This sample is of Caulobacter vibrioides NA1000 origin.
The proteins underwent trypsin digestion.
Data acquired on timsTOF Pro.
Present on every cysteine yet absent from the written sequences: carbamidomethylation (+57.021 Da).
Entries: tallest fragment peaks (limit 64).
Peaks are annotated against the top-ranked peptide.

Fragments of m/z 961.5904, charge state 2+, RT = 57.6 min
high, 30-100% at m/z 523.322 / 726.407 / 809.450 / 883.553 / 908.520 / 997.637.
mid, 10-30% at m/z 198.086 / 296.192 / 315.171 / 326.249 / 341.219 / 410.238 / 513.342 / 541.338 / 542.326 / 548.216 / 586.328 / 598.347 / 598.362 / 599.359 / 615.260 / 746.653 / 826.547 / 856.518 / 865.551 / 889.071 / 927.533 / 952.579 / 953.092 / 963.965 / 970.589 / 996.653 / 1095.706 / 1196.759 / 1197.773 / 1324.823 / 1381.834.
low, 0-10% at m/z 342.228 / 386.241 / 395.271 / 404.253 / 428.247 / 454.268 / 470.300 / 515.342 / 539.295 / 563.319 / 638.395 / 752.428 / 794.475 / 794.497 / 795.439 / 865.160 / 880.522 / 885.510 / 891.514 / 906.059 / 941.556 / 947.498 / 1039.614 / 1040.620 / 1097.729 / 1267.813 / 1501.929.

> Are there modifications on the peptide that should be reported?
No, none to report.

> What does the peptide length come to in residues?
Length: 20 residues.

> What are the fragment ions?
404.253 (y4); 826.547 (y8); 883.553 (y9); 996.653 (y10); 1095.706 (y11); 1196.759 (y12); 1267.813 (y13); 1324.823 (y14); 1381.834 (y15); 341.219 (b3); 428.247 (b4); 541.338 (b5); 598.362 (b6); 726.407 (b8); 1039.614 (b11); 386.241 (y4-H2O); 865.551 (y9-H2O); 410.238 (b4-H2O); 523.322 (b5-H2O); 809.450 (b9-H2O); 908.520 (b10-H2O); 1501.929 (b16-NH3); 513.342 (a5); 952.579 (precursor-H2O++); 953.092 (precursor-NH3++); 1040.620 (b11 M+1)

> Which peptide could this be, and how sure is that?
#1 LVQSLGGATVIGPVLLGLSK (confidence 99%)